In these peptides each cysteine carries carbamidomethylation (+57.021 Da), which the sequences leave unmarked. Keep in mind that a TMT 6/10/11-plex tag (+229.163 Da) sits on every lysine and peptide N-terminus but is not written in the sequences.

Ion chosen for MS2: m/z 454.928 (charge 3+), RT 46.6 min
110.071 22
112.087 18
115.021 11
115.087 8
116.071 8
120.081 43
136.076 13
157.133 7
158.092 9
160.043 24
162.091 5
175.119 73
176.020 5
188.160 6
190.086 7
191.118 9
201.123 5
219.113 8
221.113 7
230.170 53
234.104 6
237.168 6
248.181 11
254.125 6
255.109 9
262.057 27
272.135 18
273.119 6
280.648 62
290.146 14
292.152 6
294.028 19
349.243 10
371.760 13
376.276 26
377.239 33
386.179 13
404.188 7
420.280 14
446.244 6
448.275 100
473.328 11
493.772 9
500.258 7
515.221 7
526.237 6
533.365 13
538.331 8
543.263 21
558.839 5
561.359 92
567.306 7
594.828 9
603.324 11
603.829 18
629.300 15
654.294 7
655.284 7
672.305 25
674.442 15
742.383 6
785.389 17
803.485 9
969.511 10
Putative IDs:
1) FALIENRDR | firm, 99%
Molecular formula: C57[13C]4H100N17[15N]O17; Calculated monoisotopic mass: 1361.7618 Da; Bonds covered: 8 of 8; Neutral mass: 1361.762 Da; Order not shown by the fragments: none
Fragment assignments: 112.09 is imm. R-NH3; 120.08 is imm. F; 158.09 is y1-NH3+; 175.12 is y1+; 230.17 is intact tag; 272.14 is y2-H2O+; 273.12 is y2-NH3+; 280.65 is y4++; 290.15 is y2+; 349.24 is a1+; 377.24 is b1+; 386.18 is internal-NRD; 420.28 is a2+; 446.24 is y3+; 448.28 is b2+; 493.77 is y8++; 515.22 is internal-ENRD; 533.37 is a3+; 543.26 is y4-NH3+; 561.36 is b3+; 594.83 is b8++; 672.31 is y5-NH3+; 674.44 is b4+; 785.39 is y6-NH3+; 803.49 is b5+; 969.51 is y8-NH3+

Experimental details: Digestion: trypsin.